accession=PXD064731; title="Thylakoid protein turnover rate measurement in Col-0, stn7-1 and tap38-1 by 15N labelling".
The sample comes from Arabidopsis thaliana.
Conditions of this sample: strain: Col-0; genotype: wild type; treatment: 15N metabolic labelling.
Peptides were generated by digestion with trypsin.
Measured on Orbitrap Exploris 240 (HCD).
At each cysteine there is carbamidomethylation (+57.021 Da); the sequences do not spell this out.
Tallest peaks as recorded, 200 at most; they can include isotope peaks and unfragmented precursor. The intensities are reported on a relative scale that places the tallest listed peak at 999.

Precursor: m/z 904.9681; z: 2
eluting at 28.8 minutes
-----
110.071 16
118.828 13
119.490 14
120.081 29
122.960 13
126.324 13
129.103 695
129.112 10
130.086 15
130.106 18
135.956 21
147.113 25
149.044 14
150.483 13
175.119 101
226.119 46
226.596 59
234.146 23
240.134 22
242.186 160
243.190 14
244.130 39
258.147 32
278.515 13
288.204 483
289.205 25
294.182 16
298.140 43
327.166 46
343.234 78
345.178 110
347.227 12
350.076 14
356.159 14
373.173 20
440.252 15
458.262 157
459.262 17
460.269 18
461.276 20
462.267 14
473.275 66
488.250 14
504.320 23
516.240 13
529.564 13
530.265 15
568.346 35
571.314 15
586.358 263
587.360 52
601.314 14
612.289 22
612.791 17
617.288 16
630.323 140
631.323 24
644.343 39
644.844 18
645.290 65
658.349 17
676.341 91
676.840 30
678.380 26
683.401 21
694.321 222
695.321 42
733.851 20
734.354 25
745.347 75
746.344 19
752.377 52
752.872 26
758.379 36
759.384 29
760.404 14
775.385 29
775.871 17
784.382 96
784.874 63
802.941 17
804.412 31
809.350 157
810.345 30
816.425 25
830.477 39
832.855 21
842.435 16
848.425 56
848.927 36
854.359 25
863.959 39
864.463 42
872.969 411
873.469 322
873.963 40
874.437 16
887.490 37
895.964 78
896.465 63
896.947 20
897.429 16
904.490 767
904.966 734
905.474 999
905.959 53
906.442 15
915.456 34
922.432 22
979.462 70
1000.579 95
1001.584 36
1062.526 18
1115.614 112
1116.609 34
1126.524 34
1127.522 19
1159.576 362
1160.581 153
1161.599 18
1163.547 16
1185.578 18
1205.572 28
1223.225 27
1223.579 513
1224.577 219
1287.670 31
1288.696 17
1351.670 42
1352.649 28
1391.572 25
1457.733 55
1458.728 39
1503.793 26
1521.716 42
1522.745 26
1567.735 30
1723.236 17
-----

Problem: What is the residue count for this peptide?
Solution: Residue count: 16.

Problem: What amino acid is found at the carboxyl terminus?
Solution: That is arginine (R).

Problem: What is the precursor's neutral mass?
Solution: 1807.922 Da, where the mass equals 2 times (m/z − 1.00728).

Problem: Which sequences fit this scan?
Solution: IKTDKPFGIN[+0.9840]GSM[+15.9949]DLR (confidence 99%)

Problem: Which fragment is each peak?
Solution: 120.081 immonium F, 129.112 immonium R, 175.119 y1, 242.186 b2, 243.190 b2 M+1, 244.130 internal DK, 288.204 y2, 289.205 y2 M+1, 327.166 internal KTD-H2O, 343.234 b3, 345.178 internal KTD, 373.173 internal IN[+0.9840]GS, 440.252 b4-H2O, 458.262 b4, 459.262 b4 M+1, 473.275 internal KTDK, 488.250 internal DKPF, 530.265 internal PFGIN[+0.9840], 568.346 b5-H2O, 586.358 b5, 587.360 b5 M+1, 612.289 y11++, 612.791 y11++ M+1, 630.323 y6-CH4SO, 631.323 y6-CH4SO M+1, 644.343 y12-CH4SO++, 644.844 y12-CH4SO++ M+1, 676.341 y12++, 676.840 y12++ M+1, 683.401 b6, 694.321 y6, 695.321 y6 M+1, 733.851 y13++, 734.354 y13++ M+1, 745.347 y7-CH4SO, 746.344 y7-CH4SO M+1, 752.377 b14-H2O++, 752.872 b14-H2O++ M+1, 775.385 y14-H2O++, 775.871 y14-NH3++, 784.382 y14++, 809.350 y7, 816.425 y15-CH4SO++, 830.477 b7, 848.425 y15++, 848.927 y15++ M+1, 872.969 parent-CH4SO++, 873.469 parent-CH4SO++ M+1, 887.490 b8, 895.964 parent-H2O++, 896.465 parent-H2O++ M+1, 904.966 parent++, 905.474 parent++ M+1, 915.456 y9-CH4SO, 922.432 y8, 979.462 y9, 1000.579 b9, 1001.584 b9 M+1, 1062.526 y10-CH4SO, 1115.614 b10, 1116.609 b10 M+1, 1126.524 y10, 1127.522 y10 M+1, 1159.576 y11-CH4SO, 1160.581 y11-CH4SO M+1, 1205.572 y11-H2O, 1223.579 y11, 1224.577 y11 M+1, 1287.670 y12-CH4SO, 1351.670 y12, 1457.733 b14-CH4SO, 1458.728 b14-CH4SO M+1, 1521.716 b14, 1567.735 y14

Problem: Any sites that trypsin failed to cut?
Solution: Missed sites: 1, after K2.